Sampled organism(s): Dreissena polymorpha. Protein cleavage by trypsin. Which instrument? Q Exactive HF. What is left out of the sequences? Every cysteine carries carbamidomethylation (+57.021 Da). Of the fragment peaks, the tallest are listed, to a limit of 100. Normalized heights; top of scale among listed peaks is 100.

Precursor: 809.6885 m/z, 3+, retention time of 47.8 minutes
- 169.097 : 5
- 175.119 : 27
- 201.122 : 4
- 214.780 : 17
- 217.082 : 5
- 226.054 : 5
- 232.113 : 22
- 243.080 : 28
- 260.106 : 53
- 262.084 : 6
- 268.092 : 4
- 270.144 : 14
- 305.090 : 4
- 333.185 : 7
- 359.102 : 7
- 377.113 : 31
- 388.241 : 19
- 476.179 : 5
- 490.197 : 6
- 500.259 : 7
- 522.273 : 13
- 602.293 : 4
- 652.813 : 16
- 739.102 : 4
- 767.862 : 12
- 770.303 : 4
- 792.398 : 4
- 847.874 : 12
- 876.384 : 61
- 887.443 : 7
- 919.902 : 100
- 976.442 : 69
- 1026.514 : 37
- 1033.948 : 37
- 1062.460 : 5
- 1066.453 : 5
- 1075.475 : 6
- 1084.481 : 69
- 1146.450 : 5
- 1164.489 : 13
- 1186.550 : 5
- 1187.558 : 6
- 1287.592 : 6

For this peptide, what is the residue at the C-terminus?
Arginine, written R.

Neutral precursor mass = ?
2426.044 Da, calculated as (m/z − 1.00728) × 3.

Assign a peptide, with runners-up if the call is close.
VCTDLSGCTETCPGCVIEGRR [secure, 99%]

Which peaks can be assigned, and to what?
  175.119 y1
  201.122 LS internal
  217.082 TD internal
  232.113 a2
  260.106 b2
  262.084 CT internal
  305.090 SGC internal
  359.102 CTD-H2O internal
  377.113 CTD internal
  388.241 y3
  476.179 b4
  490.197 CTDL internal
  500.259 y4-NH3
  522.273 y9(2+)
  602.293 y10(2+)
  652.813 y11(2+)
  767.862 y13(2+)
  847.874 y14(2+)
  876.384 y15(2+)
  919.902 y16(2+)
  976.442 y17(2+)
  1026.514 y9-NH3
  1033.948 y18(2+)
  1075.475 y19-H2O(2+)
  1084.481 y19(2+)
  1164.489 y20(2+)
  1186.550 y10-NH3
  1187.558 y10-NH3 isotope
  1287.592 y11-NH3

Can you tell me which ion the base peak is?
Assignment for m/z 919.902: y16(2+), i.e. the last 16 residues (SGCTETCPGCVIEGRR), charge 2+.

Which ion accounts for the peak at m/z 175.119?
Ion: y1. m/z: 175.119. Corresponds to the last residue (R), charge 1+.

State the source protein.
Uncharacterized protein (DPMN_031324, A0A9D4RH80), residues 1944 to 1964.

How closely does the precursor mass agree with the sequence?
Using the theoretical m/z of 809.6888, one obtains an error of -0.4 ppm.